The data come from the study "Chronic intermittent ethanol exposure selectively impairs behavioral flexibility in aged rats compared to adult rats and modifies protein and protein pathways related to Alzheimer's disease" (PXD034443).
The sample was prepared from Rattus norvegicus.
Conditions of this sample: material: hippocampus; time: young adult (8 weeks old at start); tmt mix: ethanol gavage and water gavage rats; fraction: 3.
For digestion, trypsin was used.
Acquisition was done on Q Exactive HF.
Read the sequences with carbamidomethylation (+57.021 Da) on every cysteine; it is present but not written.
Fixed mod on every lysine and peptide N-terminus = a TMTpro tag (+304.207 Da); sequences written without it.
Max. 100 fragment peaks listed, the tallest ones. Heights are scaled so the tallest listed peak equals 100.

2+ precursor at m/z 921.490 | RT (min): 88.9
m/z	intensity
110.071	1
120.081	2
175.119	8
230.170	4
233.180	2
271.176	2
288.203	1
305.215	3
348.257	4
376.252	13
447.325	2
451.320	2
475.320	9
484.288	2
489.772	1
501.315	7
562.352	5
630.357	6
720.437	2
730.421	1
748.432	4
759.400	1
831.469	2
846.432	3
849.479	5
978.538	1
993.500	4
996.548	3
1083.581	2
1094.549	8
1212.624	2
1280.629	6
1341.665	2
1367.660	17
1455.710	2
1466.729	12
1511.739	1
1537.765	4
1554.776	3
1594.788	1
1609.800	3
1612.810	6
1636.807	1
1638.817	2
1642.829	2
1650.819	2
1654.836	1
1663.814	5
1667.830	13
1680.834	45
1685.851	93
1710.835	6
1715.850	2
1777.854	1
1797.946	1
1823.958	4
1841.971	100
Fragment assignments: 175.119 (y1 +R), 288.203 (y2 +I), 501.315 (y4 +NV), 630.357 (y5 +E), 759.400 (y6 +E), 846.432 (y7 +S), 993.500 (y8 +F), 1094.549 (y9 +T), 1280.629 (y10 +W), 1367.660 (y11 +S), 1466.729 (y12 +V), 376.252 (b1 +A), 475.320 (b2 +V), 562.352 (b3 +S), 748.432 (b4 +W), 849.479 (b5 +T), 996.548 (b6 +F), 1083.581 (b7 +S), 1212.624 (b8 +E), 1341.665 (b9 +E), 1455.710 (b10 +N), 1554.776 (b11 +V), 271.176 (y2-NH3), 484.288 (y4-NH3), 730.421 (b4-H2O), 831.469 (b5-H2O), 978.538 (b6-H2O), 348.257 (a1), 447.325 (a2), 720.437 (a4), 1841.971 (precursor), 120.081 (immonium F), 305.215 (whole tag)
Ranking:
- AVSWTFSEENVIR [0.99]
Mods: only the fixed ones
Chemical formula: C77[13C]7H129N19[15N]2O25
Cleavages seen: 12 of 12
Organism: Rattus norvegicus
Measured neutral mass: 1840.965 Da
Residues whose order the peaks leave open: none